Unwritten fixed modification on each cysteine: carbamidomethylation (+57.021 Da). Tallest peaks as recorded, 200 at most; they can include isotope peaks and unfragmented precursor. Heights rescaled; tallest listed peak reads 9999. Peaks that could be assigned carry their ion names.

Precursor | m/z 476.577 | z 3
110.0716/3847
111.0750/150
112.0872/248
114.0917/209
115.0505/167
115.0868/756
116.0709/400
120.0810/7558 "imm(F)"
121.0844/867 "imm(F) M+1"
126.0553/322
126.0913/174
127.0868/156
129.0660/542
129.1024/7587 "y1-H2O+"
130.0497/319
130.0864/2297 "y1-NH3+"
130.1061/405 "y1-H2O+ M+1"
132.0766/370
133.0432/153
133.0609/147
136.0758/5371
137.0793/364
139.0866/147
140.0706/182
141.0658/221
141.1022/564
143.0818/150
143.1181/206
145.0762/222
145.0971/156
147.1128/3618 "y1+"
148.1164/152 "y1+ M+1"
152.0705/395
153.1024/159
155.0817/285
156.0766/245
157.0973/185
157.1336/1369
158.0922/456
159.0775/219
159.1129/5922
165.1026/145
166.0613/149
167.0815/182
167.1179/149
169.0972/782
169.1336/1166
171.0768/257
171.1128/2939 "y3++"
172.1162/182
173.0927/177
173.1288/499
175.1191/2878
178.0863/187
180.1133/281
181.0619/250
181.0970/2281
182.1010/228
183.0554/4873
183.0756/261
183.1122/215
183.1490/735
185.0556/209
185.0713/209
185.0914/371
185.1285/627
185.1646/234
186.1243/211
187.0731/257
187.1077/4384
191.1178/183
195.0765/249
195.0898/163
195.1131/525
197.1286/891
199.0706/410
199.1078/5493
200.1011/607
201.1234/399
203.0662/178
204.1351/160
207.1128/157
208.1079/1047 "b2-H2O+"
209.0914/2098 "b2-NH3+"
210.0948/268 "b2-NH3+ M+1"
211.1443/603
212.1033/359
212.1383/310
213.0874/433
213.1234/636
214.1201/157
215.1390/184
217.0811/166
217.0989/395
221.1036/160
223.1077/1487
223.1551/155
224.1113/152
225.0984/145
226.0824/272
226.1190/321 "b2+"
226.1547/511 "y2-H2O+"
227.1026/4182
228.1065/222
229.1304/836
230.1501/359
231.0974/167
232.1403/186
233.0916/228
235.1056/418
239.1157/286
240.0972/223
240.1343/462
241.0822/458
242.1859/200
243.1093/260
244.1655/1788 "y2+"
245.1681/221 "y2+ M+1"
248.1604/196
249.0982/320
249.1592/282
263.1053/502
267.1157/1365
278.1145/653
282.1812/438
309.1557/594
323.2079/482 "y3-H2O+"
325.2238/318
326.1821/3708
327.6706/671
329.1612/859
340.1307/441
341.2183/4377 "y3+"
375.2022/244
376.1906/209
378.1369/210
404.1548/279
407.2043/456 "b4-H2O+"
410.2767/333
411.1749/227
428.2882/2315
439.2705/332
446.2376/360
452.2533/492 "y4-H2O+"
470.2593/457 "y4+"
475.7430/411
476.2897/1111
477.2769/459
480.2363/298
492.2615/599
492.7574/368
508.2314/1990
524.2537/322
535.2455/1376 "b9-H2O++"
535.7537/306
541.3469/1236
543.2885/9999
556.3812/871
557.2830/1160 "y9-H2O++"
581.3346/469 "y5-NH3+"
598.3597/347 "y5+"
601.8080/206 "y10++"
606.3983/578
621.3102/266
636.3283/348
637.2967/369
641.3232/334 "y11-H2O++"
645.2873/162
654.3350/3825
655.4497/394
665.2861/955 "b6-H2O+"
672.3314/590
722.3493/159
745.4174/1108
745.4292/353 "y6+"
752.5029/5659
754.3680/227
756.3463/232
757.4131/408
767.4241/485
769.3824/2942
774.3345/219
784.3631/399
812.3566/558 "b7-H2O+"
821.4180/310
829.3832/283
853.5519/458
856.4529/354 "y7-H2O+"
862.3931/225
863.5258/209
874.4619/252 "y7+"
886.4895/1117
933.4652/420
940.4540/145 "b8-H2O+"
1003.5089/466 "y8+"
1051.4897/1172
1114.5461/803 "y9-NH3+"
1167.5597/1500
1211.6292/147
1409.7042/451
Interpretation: QPAQEEFKEPPK
Certainty: confident, 99%
Other candidates: none in contention
Molecular formula: C64H98N16O21
Backbone bonds with an ion: 9 of 11
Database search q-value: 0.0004
Neutral mass: 1426.709 Da
Order not shown by the fragments: Q1-P2, A3-Q4

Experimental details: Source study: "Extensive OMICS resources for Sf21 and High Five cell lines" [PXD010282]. The study's record names Spodoptera frugiperda and Trichoplusia ni. The sample: strain: Sf21; material: cells; extract: tryptic peptides, high pH reversed-phase prefractionated; method: MaxQuant Andromeda peak list, HCD FTMS. Digestion of the proteins employed trypsin. Fragments with a clear isotope pattern were recalculated as singly charged ions.